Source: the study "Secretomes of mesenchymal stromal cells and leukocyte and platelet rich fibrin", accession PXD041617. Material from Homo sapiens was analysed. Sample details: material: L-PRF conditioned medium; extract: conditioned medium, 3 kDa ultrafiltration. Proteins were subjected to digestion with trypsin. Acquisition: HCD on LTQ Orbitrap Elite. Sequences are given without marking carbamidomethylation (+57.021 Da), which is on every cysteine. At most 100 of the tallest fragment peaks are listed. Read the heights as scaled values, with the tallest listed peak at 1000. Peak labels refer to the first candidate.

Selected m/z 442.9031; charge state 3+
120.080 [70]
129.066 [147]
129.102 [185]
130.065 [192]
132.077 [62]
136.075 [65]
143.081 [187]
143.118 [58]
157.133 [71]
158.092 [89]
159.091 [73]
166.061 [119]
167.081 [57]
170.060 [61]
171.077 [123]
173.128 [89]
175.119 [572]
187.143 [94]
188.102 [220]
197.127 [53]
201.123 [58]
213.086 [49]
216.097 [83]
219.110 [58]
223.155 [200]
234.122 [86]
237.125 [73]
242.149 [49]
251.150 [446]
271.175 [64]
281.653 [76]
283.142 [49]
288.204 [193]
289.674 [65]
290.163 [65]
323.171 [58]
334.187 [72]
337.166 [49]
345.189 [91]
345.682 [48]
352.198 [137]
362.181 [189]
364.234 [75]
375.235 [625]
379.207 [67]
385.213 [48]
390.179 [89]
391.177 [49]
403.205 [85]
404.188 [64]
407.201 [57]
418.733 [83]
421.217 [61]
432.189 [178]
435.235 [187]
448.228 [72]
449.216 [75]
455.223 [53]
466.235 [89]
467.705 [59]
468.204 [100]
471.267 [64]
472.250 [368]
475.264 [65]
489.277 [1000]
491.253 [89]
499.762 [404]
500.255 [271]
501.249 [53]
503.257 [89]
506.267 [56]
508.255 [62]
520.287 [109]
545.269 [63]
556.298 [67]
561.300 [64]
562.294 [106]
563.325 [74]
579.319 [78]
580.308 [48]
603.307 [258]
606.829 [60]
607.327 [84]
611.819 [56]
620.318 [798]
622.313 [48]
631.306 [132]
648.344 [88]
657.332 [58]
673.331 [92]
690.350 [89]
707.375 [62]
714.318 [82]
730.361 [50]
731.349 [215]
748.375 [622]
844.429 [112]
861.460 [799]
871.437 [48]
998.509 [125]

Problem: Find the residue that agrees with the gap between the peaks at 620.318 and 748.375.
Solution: Gap: 128.057 | Match: glutamine (Q) | Residue mass: 128.059

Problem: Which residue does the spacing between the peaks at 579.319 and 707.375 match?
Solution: The spacing comes out at 128.056. That corresponds to glutamine (Q), residue mass 128.059.

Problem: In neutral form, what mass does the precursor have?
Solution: (m/z − 1.00728) × 3 = 1325.687 Da.

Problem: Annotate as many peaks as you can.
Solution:
158.092 → y1-17
173.128 → int SL-28
175.119 → y1
188.102 → a2
201.123 → int SL
216.097 → b2
223.155 → int LH-28
242.149 → int LQ
251.150 → int LH
271.175 → y2-17
281.653 → b5-17^2
288.204 → y2
290.163 → b5^2
334.187 → int TLH-18
345.189 → b6-18^2
345.682 → b6-17^2
352.198 → int TLH
364.234 → int LHL
375.235 → y3
379.207 → int HLQ
448.228 → b4-18
449.216 → b4-17
466.235 → b4
471.267 → y4-18
472.250 → y4-17
489.277 → y4
491.253 → y8-17^2
499.762 → y8^2
556.298 → y9^2
562.294 → b5-17
579.319 → b5
606.829 → y10^2
607.327 → y10^2 iso1
620.318 → y5
690.350 → b6-17
707.375 → b6
730.361 → y6-18
731.349 → y6-17
748.375 → y6
844.429 → y7-17
861.460 → y7
998.509 → y8

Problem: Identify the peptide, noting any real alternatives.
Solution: NTLHLQMNSLR
Estimated probability: 99%
Next best: none